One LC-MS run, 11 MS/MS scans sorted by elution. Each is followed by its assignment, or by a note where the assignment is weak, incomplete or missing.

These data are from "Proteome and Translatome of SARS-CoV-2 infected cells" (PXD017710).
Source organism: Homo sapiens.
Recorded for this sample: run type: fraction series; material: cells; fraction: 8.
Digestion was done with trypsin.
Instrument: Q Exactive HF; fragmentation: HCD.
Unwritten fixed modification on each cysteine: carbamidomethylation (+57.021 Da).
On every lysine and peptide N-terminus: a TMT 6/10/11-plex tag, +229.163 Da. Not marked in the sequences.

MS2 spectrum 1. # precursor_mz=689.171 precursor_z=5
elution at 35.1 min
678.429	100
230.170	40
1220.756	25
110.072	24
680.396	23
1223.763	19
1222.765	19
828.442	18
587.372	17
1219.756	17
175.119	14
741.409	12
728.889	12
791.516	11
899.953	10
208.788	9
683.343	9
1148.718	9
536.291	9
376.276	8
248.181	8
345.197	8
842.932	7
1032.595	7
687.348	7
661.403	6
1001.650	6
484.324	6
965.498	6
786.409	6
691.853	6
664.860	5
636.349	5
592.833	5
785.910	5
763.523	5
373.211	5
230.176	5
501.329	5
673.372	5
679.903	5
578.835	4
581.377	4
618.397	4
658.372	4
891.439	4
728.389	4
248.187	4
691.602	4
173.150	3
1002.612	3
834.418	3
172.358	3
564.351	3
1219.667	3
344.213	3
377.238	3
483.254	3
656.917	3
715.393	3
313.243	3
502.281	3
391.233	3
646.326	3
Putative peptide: NASSRPASAISGQNNNHSGNKPDPPPVLR at M+1
Probability: 99%
Protein: Ensconsin (MAP7, Q14244); Residues the ladder does not order: A2-S3, S4-R5, P6-A9, H17-D23, P26-L28
Explained peaks: 110.07 imm. H; 175.12 y1; 230.17 intact tag; 344.21 b1; 373.21 b5^2; 391.23 int. PPPV; 484.32 y4; 502.28 b3; 536.29 b9^2; 564.35 y5-NH3; 581.38 y5; 592.83 b10^2; 636.35 b11^2; 661.40 y6-NH3; 664.86 b12^2; 678.43 y6; 728.39 b5-NH3; 728.89 b13^2; 785.91 b14^2; 786.41 b14^2+i; 834.42 b15-NH3^2; 842.93 b15^2; 891.44 b16-NH3^2; 899.95 b16^2

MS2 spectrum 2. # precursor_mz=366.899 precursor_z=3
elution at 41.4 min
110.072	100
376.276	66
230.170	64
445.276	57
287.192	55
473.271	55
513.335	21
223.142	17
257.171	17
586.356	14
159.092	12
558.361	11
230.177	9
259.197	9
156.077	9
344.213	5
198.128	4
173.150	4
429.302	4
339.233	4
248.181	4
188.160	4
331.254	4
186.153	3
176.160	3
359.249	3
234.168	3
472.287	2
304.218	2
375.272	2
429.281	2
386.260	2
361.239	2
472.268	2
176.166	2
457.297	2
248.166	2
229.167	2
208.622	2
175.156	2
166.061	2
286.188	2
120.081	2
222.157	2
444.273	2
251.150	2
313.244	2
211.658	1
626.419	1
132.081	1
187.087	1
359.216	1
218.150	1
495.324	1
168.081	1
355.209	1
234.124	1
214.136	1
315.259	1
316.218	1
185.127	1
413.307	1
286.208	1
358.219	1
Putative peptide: GGGIAHK at M+1
Probability: 70%
Explained peaks: 110.07 imm. H; 185.13 int. IA; 230.17 intact tag; 257.17 y2^2; 259.20 a1; 287.19 b1; 316.22 a2; 344.21 b2; 359.25 y1-NH3; 376.28 y1; 495.32 y2-H2O; 513.34 y2

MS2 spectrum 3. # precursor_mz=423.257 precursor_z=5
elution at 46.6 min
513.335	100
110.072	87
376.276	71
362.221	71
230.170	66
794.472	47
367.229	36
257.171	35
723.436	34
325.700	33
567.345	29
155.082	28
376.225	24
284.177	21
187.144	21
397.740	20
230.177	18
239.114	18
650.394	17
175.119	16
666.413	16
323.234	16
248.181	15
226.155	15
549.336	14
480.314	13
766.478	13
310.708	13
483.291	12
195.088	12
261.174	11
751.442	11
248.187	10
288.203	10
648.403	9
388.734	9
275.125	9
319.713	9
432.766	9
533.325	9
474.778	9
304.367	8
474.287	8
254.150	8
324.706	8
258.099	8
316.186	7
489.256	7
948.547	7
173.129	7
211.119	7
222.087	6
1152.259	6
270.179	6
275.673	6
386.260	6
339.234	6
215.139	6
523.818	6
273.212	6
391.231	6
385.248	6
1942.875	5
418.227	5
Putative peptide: HLSVGAPGVVTITHHK at M+1
Probability: 99%
Protein: Oxysterol-binding protein-related protein 10 (OSBPL10, Q9BXB5); Residues the ladder does not order: P7-G8
Explained peaks: 110.07 imm. H; 155.08 int. PG; 187.14 int. TI-CO; 211.12 int. TH-CO; 215.14 int. TI; 230.17 intact tag; 239.11 int. TH; 254.15 int. PGV; 257.17 y2^2; 275.13 int. HH; 284.18 b3^2; 316.19 int. TIT; 324.71 b4-H2O^2; 325.70 y3^2; 339.23 a1; 362.22 b5^2; 367.23 b1; 376.23 y4^2; 376.28 y1; 388.73 b6-H2O^2; 397.74 b6^2; 432.77 y5^2; 474.29 y6-H2O^2; 474.78 b8^2; 480.31 b2; 483.29 y6^2; 489.26 int. ITHH; 513.34 y2; 523.82 y7-H2O^2; 549.34 b3-H2O; 567.35 b3; 648.40 b4-H2O; 650.39 y3; 666.41 b4; 723.44 b5; 751.44 y4; 766.48 a6; 794.47 b6; 948.55 b8

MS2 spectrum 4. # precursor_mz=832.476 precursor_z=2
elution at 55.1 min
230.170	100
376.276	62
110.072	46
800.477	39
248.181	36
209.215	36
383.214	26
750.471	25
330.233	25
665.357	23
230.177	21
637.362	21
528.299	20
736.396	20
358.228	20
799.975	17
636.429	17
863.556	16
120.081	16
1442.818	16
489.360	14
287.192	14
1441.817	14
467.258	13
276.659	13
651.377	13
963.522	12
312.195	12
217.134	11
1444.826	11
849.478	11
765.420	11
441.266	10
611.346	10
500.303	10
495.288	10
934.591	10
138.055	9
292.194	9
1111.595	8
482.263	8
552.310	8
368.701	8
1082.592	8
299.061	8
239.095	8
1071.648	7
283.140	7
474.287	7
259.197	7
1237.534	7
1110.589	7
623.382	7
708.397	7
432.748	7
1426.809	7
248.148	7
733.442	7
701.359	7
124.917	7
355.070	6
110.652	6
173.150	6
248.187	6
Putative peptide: GAM(ox)SHALNFIK at M+1
Probability: 99%
Protein: Villin-1 (VIL1, P09327); Residues the ladder does not order: M3-S4
Explained peaks: 110.07 imm. H; 120.08 imm. F; 230.17 intact tag; 259.20 a1; 287.19 b1; 330.23 a2; 358.23 b2; 376.28 y1; 441.27 b3-CH4SO; 489.36 y2; 528.30 b4-CH4SO; 636.43 y3; 665.36 b5-CH4SO; 733.44 y4-NH3; 736.40 b6-CH4SO; 750.47 y4; 799.98 parent-CH4SO^2; 800.48 parent-CH4SO^2+i; 849.48 b7-CH4SO; 863.56 y5; 934.59 y6; 963.52 b8-CH4SO; 1071.65 y7; 1110.59 b9-CH4SO; 1111.60 b9-CH4SO+i

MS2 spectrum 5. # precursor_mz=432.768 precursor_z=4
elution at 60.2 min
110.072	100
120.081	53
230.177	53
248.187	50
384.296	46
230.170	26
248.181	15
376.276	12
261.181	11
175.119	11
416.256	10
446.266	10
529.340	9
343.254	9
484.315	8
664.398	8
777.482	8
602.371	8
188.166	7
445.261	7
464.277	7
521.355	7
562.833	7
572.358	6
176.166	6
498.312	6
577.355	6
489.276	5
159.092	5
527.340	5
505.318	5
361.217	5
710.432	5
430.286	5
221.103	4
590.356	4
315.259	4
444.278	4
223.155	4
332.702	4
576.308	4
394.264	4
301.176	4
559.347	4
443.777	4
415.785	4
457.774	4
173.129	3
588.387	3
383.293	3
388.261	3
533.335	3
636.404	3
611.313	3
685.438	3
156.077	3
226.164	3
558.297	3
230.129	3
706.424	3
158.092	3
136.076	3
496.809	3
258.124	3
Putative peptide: LPSHLHLPPEK at M+2
Probability: 90%
Protein: Huntingtin (HTT, P42858); Residues the ladder does not order: P2-S3, L7-P8
Explained peaks: 110.07 imm. H; 230.17 intact tag; 315.26 a1; 332.70 b4^2; 343.25 b1; 376.28 y1; 457.77 b6^2; 505.32 y2; 527.34 b3; 602.37 y3; 636.40 a4; 664.40 b4; 777.48 b5

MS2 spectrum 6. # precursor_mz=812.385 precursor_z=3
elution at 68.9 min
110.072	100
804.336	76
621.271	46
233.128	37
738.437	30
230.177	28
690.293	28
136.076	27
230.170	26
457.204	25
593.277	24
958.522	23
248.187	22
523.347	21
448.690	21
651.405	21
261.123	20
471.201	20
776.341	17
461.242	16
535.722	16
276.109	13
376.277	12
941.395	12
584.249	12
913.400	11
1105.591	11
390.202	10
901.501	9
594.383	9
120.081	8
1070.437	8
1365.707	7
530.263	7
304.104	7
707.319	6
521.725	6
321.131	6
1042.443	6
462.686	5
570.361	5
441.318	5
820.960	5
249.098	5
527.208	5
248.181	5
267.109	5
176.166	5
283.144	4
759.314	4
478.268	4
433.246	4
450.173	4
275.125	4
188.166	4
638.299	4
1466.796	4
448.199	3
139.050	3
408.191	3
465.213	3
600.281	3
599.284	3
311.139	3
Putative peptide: CACS(-h2o)NHEPYFGYSGAFK
Probability: 90%
Protein: Serotransferrin (TF, Q29443); Residues the ladder does not order: none
Explained peaks: 110.07 imm. H; 120.08 imm. F; 136.08 imm. Y; 230.17 intact tag; 233.13 int. PY-CO; 249.10 int. HE-H2O; 261.12 int. PY; 267.11 int. HE; 283.14 int. YF-CO; 311.14 int. YF; 321.13 int. S(-h2o)NH; 376.28 y1; 390.20 b1; 408.19 int. PYF; 433.25 a2; 450.17 int. S(-h2o)NHE; 461.24 b2; 462.69 b6-NH3^2; 465.21 int. PYFG; 471.20 b6^2; 523.35 y2; 527.21 b7-NH3^2; 535.72 b7^2; 584.25 b8^2; 593.28 a3; 594.38 y3; 621.27 b3; 651.41 y4; 690.29 b4; 738.44 y5; 759.31 b11-NH3^2; 776.34 a5; 804.34 b5; 901.50 y6; 913.40 a6; 941.40 b6; 958.52 y7; 1042.44 a7; 1070.44 b7; 1105.59 y8; 1365.71 y10

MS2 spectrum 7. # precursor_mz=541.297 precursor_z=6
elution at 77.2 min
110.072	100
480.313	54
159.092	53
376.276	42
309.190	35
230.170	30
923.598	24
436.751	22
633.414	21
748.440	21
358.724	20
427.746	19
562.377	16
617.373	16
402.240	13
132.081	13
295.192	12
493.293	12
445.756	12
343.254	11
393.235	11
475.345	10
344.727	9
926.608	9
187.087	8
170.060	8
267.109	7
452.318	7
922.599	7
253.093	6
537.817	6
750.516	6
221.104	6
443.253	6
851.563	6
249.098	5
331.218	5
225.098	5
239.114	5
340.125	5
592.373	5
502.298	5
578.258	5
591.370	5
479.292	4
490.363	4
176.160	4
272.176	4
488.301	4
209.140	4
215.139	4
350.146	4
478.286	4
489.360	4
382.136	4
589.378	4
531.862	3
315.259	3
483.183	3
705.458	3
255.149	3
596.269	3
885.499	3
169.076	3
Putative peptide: LHHVSSLAWLDEHTLVTTSHDASVK at M+1
Probability: 99%
Protein: WD repeat-containing protein 1 (WDR1, O75083); Residues the ladder does not order: W9-S19
Explained peaks: 110.07 imm. H; 159.09 imm. W; 215.14 int. TL; 221.10 int. HT-H2O; 225.10 int. SH; 230.17 intact tag; 239.11 int. HT; 249.10 int. EH-H2O; 253.09 int. HD; 267.11 int. EH; 309.19 b3^2; 315.26 a1; 340.13 int. SHD; 343.25 b1; 358.72 b4^2; 376.28 y1; 382.14 int. DEH; 393.24 b5-H2O^2; 402.24 b5^2; 436.75 b6-H2O^2; 443.25 y6^2; 445.76 b6^2; 452.32 a2; 475.35 y2; 480.31 b2; 483.18 int. DEHT; 493.29 b7-H2O^2; 502.30 b7^2; 537.82 b8^2; 562.38 y3; 589.38 a3; 617.37 b3; 633.41 y4; 748.44 y5; 885.50 y6

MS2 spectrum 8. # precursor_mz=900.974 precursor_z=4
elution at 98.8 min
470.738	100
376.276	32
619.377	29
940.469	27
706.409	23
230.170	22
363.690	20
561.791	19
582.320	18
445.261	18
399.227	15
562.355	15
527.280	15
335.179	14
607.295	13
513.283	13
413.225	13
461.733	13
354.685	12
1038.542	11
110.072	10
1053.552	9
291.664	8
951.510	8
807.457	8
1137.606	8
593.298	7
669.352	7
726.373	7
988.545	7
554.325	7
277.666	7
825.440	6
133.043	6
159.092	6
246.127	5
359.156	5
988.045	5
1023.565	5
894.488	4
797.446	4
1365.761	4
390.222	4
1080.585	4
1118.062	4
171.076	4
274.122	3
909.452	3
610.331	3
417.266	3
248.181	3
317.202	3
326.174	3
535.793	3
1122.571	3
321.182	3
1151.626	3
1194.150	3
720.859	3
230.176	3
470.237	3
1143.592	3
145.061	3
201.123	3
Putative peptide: SQHSGVDICINNAGLARPDTLLSGSTSGWK at M+1
Probability: 99%
Protein: Dehydrogenase/reductase SDR family member 11 (DHRS11, Q6UWP2); Residues the ladder does not order: G14-D19, T20-L21
Explained peaks: 110.07 imm. H; 133.04 imm. C(cam); 145.06 int. SG; 159.09 imm. W; 201.12 int. LS; 230.17 intact tag; 246.13 int. IC-CO; 274.12 int. IC; 291.66 b3^2; 317.20 b1; 326.17 b4-H2O^2; 335.18 b4^2; 354.69 b5-H2O^2; 359.16 int. SGVD; 363.69 b5^2; 376.28 y1; 413.23 b6^2; 417.27 a2; 445.26 b2; 461.73 b7-H2O^2; 470.24 int. RPDT; 470.74 b7^2; 527.28 b8^2; 554.33 a3; 562.36 y2; 582.32 b3; 607.30 b9^2; 619.38 y3; 669.35 b4; 706.41 y4; 720.86 b11^2; 726.37 b5; 797.45 a6; 807.46 y5; 825.44 b6; 894.49 y6; 940.47 b7; 951.51 y7; 988.05 y17^2; 988.55 y17^2+i; 1023.57 y18^2; 1038.54 y8; 1053.55 b8; 1080.59 y19^2; 1118.06 b19^2; 1137.61 y20^2; 1151.63 y9; 1194.15 y21^2; 1365.76 y11

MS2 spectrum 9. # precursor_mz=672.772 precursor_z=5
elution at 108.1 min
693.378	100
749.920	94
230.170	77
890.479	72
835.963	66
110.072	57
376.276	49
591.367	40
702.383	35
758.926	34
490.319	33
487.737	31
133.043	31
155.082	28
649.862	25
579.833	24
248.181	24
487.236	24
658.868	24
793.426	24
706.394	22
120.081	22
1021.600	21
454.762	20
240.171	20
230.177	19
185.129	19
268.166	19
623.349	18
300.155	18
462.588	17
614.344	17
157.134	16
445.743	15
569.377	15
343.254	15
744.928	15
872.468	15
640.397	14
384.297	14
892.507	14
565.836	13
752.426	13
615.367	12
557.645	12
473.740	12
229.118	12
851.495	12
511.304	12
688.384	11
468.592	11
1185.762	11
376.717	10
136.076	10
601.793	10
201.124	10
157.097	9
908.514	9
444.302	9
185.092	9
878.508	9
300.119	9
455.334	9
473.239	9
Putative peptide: QVASHVGLHSASIPGILALDLCPSDTNK at M+1
Probability: 99%
Protein: Pre-mRNA-processing factor 19 (PRPF19, Q9UMS4); Residues the ladder does not order: Q1-S4, P14-G15, L17-C22
Explained peaks: 110.07 imm. H; 133.04 imm. C(cam); 155.08 int. PG; 157.10 int. VG; 157.13 int. LA-CO; 185.09 int. PS; 185.13 int. LA; 201.12 int. SI; 229.12 int. LD; 230.17 intact tag; 268.17 int. IPG; 300.12 int. PSD; 300.16 int. ALD; 376.28 y1; 376.72 b5^2; 445.74 y6^2; 454.76 b7^2; 468.59 b12^3; 490.32 y2; 511.30 b8^2; 557.65 b15^3; 579.83 b9^2; 591.37 y3; 614.34 b10-H2O^2; 615.37 b4; 623.35 b10^2; 649.86 b11-H2O^2; 658.87 b11^2; 688.38 y4-H2O; 693.38 b12-H2O^2; 702.38 b12^2; 706.39 y4; 749.92 b13-H2O^2; 752.43 b5; 758.93 b13^2; 793.43 y5; 835.96 b15^2; 851.50 b6; 872.47 y6-H2O; 890.48 y6; 892.51 b16^2; 908.51 b7; 1021.60 b8

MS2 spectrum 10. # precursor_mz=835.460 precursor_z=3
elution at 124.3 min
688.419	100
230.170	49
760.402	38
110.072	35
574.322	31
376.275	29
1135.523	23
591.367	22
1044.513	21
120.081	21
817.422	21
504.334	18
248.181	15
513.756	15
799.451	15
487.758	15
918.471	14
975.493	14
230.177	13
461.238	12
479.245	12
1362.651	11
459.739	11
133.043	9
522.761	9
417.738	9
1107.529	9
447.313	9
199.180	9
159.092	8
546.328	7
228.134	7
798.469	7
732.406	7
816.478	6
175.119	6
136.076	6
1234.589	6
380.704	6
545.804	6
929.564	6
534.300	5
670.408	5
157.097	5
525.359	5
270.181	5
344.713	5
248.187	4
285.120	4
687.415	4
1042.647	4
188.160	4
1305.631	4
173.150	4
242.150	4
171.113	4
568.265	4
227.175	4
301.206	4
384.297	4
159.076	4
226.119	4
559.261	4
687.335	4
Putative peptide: ACLWGTGCVAGVLLQPSGAK at M+1
Probability: 99%
Protein: Epiplakin (EPPK1, P58107); Residues the ladder does not order: none
Explained peaks: 133.04 imm. C(cam); 157.10 int. GV; 159.08 int. GT; 159.09 imm. W; 171.11 int. VA; 199.18 int. LL-CO; 226.12 int. QP; 227.18 int. LL; 228.13 int. VAG; 230.17 intact tag; 242.15 int. LQ; 270.18 int. GVL; 301.21 b1; 344.71 y5^2; 376.28 y1; 447.31 y2; 461.24 b2; 504.33 y3; 546.33 a3; 574.32 b3; 591.37 y4; 670.41 y5-H2O; 688.42 y5; 732.41 a4; 760.40 b4; 798.47 y6-H2O; 799.45 y6-NH3; 816.48 y6; 817.42 b5; 918.47 b6; 929.56 y7; 975.49 b7; 1042.65 y8; 1107.53 a8; 1135.52 b8; 1234.59 b9; 1305.63 b10; 1362.65 b11

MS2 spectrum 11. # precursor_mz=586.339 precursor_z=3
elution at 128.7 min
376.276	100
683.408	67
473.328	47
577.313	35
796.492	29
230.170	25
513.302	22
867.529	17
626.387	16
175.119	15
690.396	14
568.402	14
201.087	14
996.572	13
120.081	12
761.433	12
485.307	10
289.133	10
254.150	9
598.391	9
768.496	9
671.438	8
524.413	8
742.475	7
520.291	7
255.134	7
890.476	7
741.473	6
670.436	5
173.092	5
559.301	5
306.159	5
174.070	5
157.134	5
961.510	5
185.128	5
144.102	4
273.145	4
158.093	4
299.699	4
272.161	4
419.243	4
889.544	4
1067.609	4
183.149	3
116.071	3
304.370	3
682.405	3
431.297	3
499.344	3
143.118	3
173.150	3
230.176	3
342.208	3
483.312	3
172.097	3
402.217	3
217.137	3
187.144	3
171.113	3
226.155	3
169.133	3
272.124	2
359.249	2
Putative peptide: PWIGLAEALGTLMR
Probability: 99%
Protein: D-3-phosphoglycerate dehydrogenase (PHGDH, O43175); Residues the ladder does not order: P1-W2
Explained peaks: 143.12 int. IG-CO; 157.13 int. LA-CO; 158.09 y1-NH3; 171.11 int. IG; 173.09 int. AE-CO; 175.12 y1; 185.13 int. LA; 201.09 int. AE; 230.17 intact tag; 254.15 int. LGT-H2O; 272.12 int. AEA; 272.16 int. LGT; 289.13 y2-NH3; 306.16 y2; 402.22 y3-NH3; 419.24 y3; 485.31 a2; 513.30 b2; 520.29 y4; 559.30 y5-H2O; 577.31 y5; 598.39 a3; 626.39 b3; 683.41 b4; 690.40 y6; 761.43 y7; 768.50 a5; 796.49 b5; 867.53 b6; 890.48 y8; 961.51 y9; 996.57 b7; 1067.61 b8